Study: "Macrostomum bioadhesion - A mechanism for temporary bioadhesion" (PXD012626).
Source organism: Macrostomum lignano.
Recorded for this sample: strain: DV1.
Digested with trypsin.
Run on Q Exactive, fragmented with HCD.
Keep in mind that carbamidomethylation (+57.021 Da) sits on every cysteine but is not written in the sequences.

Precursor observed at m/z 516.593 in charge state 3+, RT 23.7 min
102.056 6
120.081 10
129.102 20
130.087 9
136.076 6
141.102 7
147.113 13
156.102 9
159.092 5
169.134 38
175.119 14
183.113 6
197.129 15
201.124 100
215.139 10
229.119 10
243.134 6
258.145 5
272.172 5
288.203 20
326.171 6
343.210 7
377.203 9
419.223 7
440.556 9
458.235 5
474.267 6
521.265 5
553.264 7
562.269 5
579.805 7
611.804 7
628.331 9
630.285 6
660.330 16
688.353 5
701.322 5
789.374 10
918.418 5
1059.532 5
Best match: DIPVENKM[+15.9949]EVTEK 90%
Modified residues: oxidation on M8; Chemical formula: C65H110N16O25S; Monoisotopic mass: 1546.7549 Da; Intensity explained: 66%; Backbone bonds with an ion: 5 of 12; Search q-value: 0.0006
Fragment matches:
y1: 147.113
y3: 377.203
y9++: 562.269
y10++: 611.804
y11++: 660.330
y11+++: 440.556
b2: 229.119
b3: 326.171
y1-H2O: 129.102
y1-NH3: 130.087
y2-H2O: 258.145
y6-CH4SO: 688.353
y9-CH4SO: 1059.532
y9-H2O++: 553.264
y10-CH4SO++: 579.805
y11-CH4SO++: 628.331
a2: 201.124
int PV-CO: 169.134
int PV: 197.129
immonium E: 102.056